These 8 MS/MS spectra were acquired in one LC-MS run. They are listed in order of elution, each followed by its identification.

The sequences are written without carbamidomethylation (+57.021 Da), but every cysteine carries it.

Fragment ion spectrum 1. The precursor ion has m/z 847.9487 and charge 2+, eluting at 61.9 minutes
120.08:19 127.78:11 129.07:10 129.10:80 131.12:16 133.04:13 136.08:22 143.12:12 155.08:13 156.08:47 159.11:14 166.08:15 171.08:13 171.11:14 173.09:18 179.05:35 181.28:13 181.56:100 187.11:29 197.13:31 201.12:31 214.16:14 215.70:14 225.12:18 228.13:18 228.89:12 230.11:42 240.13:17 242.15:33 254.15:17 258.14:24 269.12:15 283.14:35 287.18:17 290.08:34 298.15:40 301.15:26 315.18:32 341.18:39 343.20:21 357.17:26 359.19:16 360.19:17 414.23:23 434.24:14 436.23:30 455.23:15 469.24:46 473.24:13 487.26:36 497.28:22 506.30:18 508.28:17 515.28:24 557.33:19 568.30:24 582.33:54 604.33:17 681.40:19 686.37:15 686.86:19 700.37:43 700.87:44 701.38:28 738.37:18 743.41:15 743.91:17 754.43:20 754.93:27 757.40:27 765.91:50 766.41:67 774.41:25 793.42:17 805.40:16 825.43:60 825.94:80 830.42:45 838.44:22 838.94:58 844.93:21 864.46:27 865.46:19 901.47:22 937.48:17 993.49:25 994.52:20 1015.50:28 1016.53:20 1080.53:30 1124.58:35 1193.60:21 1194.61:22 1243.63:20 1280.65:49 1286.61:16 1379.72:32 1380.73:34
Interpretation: TGRVSLSEANVERLY as its M+1 isotope
Confidence: very high
Protein: Kelch repeat and BTB domain-containing protein 6 (KBTBD6, Q86V97) | Location: 131-145 | Neutral mass: 1693.883 Da (M+1 peak) | Residues the ladder does not order: T1-R3, V11-E12, L14-Y15
Assigned peaks: 838.94 [parent-NH3++]; 1280.65 [y11+]; 830.42 [b8+]; 700.87 [b13++ isotope]; 700.37 [b13++]; 298.15 [b3-NH3+]; 315.18 [b3+]; 1379.72 [y12+]; 1080.53 [y9+]; 1015.50 [b10+]; 701.38 [b7+]; 864.46 [y7+]; 993.49 [y8+]; 136.08 [imm. Y]; 838.44 [parent-H2O++]; 1194.61 [y10+ isotope]; 901.47 [b9+]; 1193.60 [y10+]; 1243.63 [b12+]; 287.18 [a3+]; 793.42 [y6+]; 434.24 [y3-NH3+]

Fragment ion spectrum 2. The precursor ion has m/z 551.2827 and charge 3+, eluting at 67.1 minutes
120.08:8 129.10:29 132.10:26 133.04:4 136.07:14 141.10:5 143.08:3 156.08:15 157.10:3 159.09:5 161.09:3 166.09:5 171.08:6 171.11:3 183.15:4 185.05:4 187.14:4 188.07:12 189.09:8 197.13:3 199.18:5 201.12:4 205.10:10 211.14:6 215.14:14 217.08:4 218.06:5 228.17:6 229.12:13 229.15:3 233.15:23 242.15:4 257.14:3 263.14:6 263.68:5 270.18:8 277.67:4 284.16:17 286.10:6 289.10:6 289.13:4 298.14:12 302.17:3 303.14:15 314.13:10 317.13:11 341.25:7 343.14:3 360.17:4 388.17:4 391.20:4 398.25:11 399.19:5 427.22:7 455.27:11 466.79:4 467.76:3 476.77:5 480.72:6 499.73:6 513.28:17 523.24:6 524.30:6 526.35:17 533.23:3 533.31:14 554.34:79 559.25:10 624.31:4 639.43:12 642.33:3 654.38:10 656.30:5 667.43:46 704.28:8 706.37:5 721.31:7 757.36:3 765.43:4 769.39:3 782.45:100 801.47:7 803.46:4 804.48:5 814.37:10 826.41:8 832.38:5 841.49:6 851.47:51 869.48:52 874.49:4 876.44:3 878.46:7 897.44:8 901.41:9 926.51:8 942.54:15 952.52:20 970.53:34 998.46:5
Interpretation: VKLPTDPSGDEPIFH
Confidence: high
Protein: Intersectin-1 (ITSN1, Q15811) | Location: 1527-1541 | Neutral mass: 1650.826 Da | Residues the ladder does not order: V1-K2, P4-T5, P12-I13
Assigned peaks: 513.28 [y4+]; 156.08 [y1+]; 303.14 [y2+]; 654.38 [b6+]; 814.37 [y7+]; 901.41 [y8+]; 270.18 [b5++]; 120.08 [imm. F]; 341.25 [b3+]; 878.46 [b9-NH3+]; 228.17 [b2+]; 499.73 [y9++]; 211.14 [b2-NH3+]; 656.30 [y12++]; 998.46 [y9+]; 624.31 [y5-H2O+]; 757.36 [y6+]; 642.33 [y5+]; 257.14 [y4++]

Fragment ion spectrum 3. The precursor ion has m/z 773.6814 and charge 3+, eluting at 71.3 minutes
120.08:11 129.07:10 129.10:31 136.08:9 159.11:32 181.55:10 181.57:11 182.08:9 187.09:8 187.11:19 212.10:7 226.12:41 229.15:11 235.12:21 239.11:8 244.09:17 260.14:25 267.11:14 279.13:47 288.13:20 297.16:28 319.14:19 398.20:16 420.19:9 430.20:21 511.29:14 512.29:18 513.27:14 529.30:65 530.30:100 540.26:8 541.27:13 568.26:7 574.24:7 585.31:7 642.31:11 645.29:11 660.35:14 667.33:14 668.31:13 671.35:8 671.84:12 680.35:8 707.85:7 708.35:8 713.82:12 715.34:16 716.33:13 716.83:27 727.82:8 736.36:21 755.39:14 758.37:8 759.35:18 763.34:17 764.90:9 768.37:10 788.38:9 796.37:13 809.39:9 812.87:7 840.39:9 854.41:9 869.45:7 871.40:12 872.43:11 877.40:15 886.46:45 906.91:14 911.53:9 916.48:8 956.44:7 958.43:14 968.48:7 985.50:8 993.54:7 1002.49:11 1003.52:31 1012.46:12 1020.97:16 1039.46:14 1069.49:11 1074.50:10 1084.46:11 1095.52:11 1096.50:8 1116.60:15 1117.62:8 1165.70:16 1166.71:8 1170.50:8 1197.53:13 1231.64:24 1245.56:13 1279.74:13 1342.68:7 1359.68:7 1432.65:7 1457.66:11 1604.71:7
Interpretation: TWVERSQN[Deamidated]GGEPDFHAVEPY
Confidence: high
Protein: Signal transducer and activator of transcription 1-alpha/beta (STAT1, P42224) | Location: 615-634 | Neutral mass: 2318.022 Da | Residues the ladder does not order: T1-W2, V3-N8, G9-E11, P12-D13
Assigned peaks: 279.13 [y2+]; 260.14 [a2+]; 288.13 [b2+]; 715.34 [y6+]; 1020.97 [b18++]; 906.91 [b16++]; 958.43 [y17-NH3++]; 1245.56 [b11+]; 1012.46 [b18-NH3++]; 871.40 [b15++]; 1002.49 [b8+]; 120.08 [imm. F]; 1069.49 [b19++]; 1457.66 [b13+]; 1074.50 [y9+]; 136.08 [imm. Y]; 182.08 [y1+]; 956.44 [b17++]; 869.45 [b7-H2O+]; 1604.71 [b14+]

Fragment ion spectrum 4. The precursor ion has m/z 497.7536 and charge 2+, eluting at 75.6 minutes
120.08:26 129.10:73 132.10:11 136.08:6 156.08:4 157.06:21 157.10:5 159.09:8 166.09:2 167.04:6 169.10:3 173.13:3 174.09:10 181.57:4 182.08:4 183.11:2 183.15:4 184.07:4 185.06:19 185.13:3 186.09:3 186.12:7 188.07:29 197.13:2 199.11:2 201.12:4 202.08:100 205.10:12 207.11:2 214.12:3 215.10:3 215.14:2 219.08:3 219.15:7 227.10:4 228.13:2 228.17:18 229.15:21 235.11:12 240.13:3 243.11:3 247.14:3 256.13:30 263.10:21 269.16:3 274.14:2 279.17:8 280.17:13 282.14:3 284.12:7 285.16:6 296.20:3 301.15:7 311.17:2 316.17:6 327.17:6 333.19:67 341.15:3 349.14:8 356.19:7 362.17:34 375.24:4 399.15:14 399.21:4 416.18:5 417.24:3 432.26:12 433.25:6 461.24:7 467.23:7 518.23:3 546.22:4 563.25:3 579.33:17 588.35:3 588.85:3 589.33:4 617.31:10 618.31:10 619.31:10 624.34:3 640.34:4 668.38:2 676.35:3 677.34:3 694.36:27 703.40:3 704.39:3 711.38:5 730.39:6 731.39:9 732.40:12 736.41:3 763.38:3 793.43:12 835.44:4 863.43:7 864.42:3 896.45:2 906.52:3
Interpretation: SNVDFVKW
Confidence: very high
Protein: Heat shock 70 kDa protein 12A (HSPA12A, O43301) | Location: 428-435 | Neutral mass: 993.493 Da | Residues the ladder does not order: S1-N2
Assigned peaks: 202.08 [b2+]; 333.19 [y2+]; 362.17 [internal-VDF]; 694.36 [y5+]; 120.08 [imm. F]; 185.06 [b2-NH3+]; 579.33 [y4+]; 399.15 [b4-NH3+]; 793.43 [y6+]; 432.26 [y3+]; 205.10 [y1+]; 174.09 [a2+]; 159.09 [imm. W]; 461.24 [internal-VDFV]; 284.12 [b3-NH3+]; 301.15 [b3+]; 316.17 [y2-NH3+]; 416.18 [b4+]; 546.22 [b5-NH3+]; 375.24 [internal-FVK]; 184.07 [b2-H2O+]; 563.25 [b5+]; 676.35 [y5-H2O+]

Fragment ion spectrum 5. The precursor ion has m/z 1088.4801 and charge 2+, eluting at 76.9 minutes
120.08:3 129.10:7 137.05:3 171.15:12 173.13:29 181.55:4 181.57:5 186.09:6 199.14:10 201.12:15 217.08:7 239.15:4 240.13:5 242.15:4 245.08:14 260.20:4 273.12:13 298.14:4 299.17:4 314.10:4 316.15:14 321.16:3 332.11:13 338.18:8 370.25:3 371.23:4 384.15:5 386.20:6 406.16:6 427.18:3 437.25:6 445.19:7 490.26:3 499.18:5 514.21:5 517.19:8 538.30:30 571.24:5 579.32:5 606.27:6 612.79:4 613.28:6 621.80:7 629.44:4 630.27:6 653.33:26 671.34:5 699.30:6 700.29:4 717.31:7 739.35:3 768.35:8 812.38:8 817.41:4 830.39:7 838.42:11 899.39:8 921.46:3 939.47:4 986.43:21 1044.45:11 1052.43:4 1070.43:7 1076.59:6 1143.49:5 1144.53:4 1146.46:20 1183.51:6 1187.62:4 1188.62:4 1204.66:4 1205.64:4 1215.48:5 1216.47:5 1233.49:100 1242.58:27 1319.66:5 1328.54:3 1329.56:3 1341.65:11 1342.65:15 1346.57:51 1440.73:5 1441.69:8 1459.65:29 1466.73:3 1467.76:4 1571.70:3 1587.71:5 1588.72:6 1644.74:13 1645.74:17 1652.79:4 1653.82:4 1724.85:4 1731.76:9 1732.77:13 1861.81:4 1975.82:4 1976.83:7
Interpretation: TVDESGQLISCSMDDTVRY
Confidence: very high
Protein: WD repeat-containing protein 1 (WDR1, O75083) | Location: 372-390 | Neutral mass: 2174.946 Da | Residues the ladder does not order: T1-V2, R18-Y19
Assigned peaks: 1233.49 [y10+]; 1346.57 [y11+]; 538.30 [y4+]; 173.13 [a2+]; 1459.65 [y12+]; 653.33 [y5+]; 986.43 [y8+]; 1146.46 [y9+]; 1645.74 [y14+ isotope]; 201.12 [b2+]; 316.15 [b3+]; 245.08 [internal-DE]; 332.11 [internal-DES]; 1732.77 [y15+ isotope]; 273.12 [internal-SGQ]; 1644.74 [y14+]; 1731.76 [y15+]; 899.39 [y7+]; 812.38 [b8-H2O+]; 338.18 [y2+]; 768.35 [y6+]; 717.31 [b7+]; 1976.83 [y17+ isotope]; 445.19 [b4+]; 830.39 [b8+]; 217.08 [internal-ES]; 186.09 [internal-GQ]; 699.30 [b7-H2O+]; 386.20 [internal-SGQL]; 437.25 [y3+]; 1588.72 [y13+ isotope]; 571.24 [b6-H2O+]; 1216.47 [y10-NH3+]; 1587.71 [y13+]; 1215.48 [y10-H2O+]; 514.21 [b5-H2O+]; 314.10 [internal-DES-H2O]; 700.29 [b7-NH3+]; 1975.82 [y17+]; 242.15 [internal-QL]; 299.17 [internal-GQL]; 298.14 [b3-H2O+]; 1329.56 [y11-NH3+]; 321.16 [y2-NH3+]; 427.18 [b4-H2O+]

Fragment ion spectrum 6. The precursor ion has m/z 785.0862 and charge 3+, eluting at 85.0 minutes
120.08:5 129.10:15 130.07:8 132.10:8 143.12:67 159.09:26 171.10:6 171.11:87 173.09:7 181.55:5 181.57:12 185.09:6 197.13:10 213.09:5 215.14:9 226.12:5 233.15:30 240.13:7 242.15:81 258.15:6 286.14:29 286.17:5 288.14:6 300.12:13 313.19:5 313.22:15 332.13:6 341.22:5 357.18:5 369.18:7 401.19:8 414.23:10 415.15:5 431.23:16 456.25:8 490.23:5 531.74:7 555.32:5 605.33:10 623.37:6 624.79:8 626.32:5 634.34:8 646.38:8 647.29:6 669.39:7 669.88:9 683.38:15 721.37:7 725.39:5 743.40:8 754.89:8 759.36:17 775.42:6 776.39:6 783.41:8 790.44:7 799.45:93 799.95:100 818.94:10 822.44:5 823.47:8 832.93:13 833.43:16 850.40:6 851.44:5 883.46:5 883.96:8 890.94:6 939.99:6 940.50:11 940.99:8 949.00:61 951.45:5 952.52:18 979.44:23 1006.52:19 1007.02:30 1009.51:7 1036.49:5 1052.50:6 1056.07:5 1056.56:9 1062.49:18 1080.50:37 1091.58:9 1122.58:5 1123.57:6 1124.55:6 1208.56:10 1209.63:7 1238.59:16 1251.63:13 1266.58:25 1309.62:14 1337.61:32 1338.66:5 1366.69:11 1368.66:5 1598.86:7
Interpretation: AVAVDPSDPRAVQASIEKEGVTL as its M+1 isotope
Confidence: high
Protein: Probable thioesterase PNKD (PNKD, Q8N490) | Location: 143-165 | Neutral mass: 2352.237 Da (M+1 peak) | Residues the ladder does not order: A1-V2, P6-D8, P9-I16, K18-V21
Assigned peaks: 799.95 [y15++ isotope]; 799.45 [y15++]; 171.11 [b2+]; 242.15 [b3+]; 143.12 [a2+]; 949.00 [y18++]; 233.15 [y2+]; 1007.02 [y19++ isotope]; 286.14 [internal-AVD]; 1006.52 [y19++]; 313.22 [a4+]; 300.12 [internal-DPS]; 940.50 [y18-NH3++]; 414.23 [internal-KEGV]; 1091.58 [y21++]; 215.14 [y2-H2O+]; 646.38 [y6+]; 456.25 [b5+]; 132.10 [y1+]; 790.44 [y15-H2O++]; 240.13 [internal-GVT-H2O]; 258.15 [internal-GVT]; 623.37 [internal-PRAVQA]; 775.42 [y7+]; 939.99 [y18-H2O++]; 415.15 [internal-DPSD]; 341.22 [b4+]

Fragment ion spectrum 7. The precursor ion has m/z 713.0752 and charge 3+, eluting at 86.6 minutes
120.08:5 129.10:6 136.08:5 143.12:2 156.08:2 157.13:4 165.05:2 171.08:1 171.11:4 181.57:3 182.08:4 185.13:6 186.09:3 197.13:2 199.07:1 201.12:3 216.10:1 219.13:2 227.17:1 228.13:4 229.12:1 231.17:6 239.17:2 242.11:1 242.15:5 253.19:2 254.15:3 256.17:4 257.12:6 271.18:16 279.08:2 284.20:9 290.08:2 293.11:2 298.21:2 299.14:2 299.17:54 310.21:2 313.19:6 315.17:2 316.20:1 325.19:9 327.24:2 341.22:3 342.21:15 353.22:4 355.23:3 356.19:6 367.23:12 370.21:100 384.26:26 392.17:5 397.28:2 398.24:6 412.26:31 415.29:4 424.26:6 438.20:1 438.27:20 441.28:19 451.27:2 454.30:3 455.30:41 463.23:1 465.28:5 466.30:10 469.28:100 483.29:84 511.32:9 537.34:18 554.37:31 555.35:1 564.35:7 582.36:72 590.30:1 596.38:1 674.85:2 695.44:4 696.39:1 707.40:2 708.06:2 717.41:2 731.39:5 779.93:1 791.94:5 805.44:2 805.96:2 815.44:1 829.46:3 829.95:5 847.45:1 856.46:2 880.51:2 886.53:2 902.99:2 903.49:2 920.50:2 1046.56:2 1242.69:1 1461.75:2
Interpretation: AIIKEPIDIEEGIKKEQAL
Confidence: high
Protein: Succinate--CoA ligase [ADP-forming] subunit beta, mitochondrial (SUCLA2, Q9P2R7) | Location: 202-220 | Neutral mass: 2136.204 Da | Residues the ladder does not order: A1-I2, P6-D8, I9-E11, G12-L19
Assigned peaks: 537.34 [b5-H2O+]; 313.19 [y3-H2O+]; 185.13 [b2+]; 791.94 [y14++]; 157.13 [a2+]; 880.51 [b8+]; 707.40 [parent-NH3+++]; 920.50 [y16++]; 886.53 [y8+]; 856.46 [y15++]; 298.21 [b3+]; 555.35 [b5+]; 847.45 [y15-H2O++]

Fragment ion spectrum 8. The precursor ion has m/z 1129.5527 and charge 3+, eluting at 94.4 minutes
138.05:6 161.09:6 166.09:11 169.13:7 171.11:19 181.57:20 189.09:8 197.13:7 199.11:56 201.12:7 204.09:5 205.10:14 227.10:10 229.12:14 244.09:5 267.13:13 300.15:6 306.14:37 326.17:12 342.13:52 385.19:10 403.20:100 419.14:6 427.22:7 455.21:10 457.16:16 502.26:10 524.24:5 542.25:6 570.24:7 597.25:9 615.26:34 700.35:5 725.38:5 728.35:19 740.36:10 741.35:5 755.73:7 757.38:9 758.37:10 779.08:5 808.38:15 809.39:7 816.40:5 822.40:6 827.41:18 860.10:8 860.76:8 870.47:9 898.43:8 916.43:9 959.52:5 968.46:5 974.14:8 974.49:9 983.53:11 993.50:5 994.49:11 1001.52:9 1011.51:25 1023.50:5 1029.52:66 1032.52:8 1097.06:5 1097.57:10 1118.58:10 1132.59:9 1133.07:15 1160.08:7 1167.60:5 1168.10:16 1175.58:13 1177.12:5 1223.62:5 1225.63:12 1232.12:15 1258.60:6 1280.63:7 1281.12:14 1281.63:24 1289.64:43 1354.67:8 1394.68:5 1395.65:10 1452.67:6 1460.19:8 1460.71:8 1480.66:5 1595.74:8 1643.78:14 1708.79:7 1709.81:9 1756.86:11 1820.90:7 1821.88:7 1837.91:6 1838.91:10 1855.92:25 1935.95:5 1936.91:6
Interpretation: IDATNKNIIAEHEIRNISCAAQDPEDLSTF as its M+1 isotope
Confidence: high
Protein: Ankyrin repeat and sterile alpha motif domain-containing protein 1B (ANKS1B, Q7Z6G8) | Location: 1117-1146 | Neutral mass: 3385.636 Da (M+1 peak) | Residues the ladder does not order: I1-D2, T4-N7, I9-E13, I14-C19, P24-D26, L27-S28
Assigned peaks: 1289.64 [b23++]; 1281.63 [b23-NH3++ isotope]; 1168.10 [b21++]; 1232.12 [b22++]; 808.38 [y7+]; 229.12 [b2+]; 1281.12 [b23-NH3++]; 267.13 [y2+]; 166.09 [y1+]; 740.36 [b7-NH3+]; 1132.59 [b20++]; 870.47 [b8+]; 757.38 [b7+]; 1460.19 [b26++]; 1280.63 [b23-H2O++]; 427.22 [b8-NH3++]; 201.12 [a2+]; 1936.91 [y17+]; 300.15 [b3+]; 1258.60 [y22++]; 725.38 [b13++]; 1097.06 [b19++]; 1223.62 [b22-NH3++]

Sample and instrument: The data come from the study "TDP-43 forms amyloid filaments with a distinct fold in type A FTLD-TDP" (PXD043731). The sample was obtained from Homo sapiens. Proteins were cut into peptides with chymotrypsin. Spectra were recorded on Orbitrap Eclipse using HCD fragmentation.